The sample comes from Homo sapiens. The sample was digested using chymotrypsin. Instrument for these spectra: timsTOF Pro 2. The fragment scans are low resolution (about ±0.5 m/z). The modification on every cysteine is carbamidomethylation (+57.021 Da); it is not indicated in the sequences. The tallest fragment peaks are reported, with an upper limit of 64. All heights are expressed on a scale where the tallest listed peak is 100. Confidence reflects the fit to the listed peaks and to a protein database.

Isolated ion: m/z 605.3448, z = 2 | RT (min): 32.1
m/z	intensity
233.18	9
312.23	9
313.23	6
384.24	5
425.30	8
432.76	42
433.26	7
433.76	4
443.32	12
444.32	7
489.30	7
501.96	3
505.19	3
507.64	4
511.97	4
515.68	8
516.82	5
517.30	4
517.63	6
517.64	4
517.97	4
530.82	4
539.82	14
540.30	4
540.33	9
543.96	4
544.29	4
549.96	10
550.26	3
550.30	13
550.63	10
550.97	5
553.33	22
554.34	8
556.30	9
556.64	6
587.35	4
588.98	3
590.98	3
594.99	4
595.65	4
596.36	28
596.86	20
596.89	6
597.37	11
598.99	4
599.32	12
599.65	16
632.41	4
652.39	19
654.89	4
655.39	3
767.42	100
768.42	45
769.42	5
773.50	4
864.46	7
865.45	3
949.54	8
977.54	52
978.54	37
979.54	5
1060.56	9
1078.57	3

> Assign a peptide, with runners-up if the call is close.
RIPADVDPLTI
Probability: 99%
Could also be: none close

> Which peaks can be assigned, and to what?
233.18 [y2], 443.32 [y4], 553.33 [b5], 652.39 [b6], 767.42 [b7], 864.46 [b8], 432.76 [b8^2], 977.54 [b9], 1078.57 [b10], 539.82 [b10^2], 425.30 [y4-H2O], 540.33 [y5-H2O], 1060.56 [b10-H2O], 949.54 [a9], 596.36 [prec-H2O^2], 554.34 [b5 13C], 768.42 [b7 13C], 865.45 [b8 13C], 978.54 [b9 13C]